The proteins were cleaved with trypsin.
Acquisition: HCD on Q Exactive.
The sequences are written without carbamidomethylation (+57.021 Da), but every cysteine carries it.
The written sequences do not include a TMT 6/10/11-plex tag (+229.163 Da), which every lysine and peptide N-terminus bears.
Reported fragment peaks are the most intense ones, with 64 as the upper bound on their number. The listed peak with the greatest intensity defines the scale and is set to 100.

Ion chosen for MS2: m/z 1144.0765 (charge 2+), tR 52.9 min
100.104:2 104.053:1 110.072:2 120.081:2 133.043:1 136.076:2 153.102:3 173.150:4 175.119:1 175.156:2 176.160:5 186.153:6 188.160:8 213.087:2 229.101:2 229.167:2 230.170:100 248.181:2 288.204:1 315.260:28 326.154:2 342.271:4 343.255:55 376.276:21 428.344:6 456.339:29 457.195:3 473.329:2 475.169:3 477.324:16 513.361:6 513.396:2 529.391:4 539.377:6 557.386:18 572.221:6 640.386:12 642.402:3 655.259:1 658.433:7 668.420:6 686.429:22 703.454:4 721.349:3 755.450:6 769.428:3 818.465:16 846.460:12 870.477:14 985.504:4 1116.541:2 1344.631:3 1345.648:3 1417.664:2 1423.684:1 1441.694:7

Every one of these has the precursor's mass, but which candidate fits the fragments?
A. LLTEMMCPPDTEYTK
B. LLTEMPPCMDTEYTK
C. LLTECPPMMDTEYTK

Answer C: LLTECPPMMDTEYTK. Count of matched b and y ions: 11 for A, 12 for B and 16 for C.

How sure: 99%
Labelled peaks:
104.05 → M immonium
133.04 → C(cam) immonium
136.08 → Y immonium
229.10 → internal PM
230.17 → intact tag
315.26 → a1
326.15 → internal PPM
343.26 → b1
376.28 → y1
428.34 → a2
456.34 → b2
457.20 → internal PPMM
475.17 → internal PMMD
477.32 → y2
529.39 → a3
539.38 → b3-18
557.39 → b3
572.22 → internal PPMMD
640.39 → y3
658.43 → a4
668.42 → b4-18
686.43 → b4
721.35 → y10(2+)
769.43 → y4
818.47 → a5
846.46 → b5
870.48 → y5
985.50 → y6
1116.54 → y7
1344.63 → y9
1417.66 → b10
1423.68 → y10-18
1441.69 → y10